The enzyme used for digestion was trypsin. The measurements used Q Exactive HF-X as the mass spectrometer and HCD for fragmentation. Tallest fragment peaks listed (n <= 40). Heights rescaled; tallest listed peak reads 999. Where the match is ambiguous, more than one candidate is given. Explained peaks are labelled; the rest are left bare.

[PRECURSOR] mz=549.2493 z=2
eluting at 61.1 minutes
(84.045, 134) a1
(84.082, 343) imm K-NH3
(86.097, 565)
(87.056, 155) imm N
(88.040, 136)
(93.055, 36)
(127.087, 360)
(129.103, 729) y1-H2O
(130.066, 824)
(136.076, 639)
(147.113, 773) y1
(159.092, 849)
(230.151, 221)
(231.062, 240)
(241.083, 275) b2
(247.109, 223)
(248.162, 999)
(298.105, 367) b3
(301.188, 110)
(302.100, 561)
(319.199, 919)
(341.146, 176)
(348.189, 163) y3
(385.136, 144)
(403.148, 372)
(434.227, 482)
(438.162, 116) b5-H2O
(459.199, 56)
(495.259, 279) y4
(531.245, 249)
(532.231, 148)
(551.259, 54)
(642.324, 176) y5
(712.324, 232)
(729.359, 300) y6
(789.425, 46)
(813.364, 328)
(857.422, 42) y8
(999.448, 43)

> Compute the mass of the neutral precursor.
1096.484 Da [(m/z − 1.00728) × 2].

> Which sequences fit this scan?
[-17.0265]-QEGASFFNSK
Conf.: confident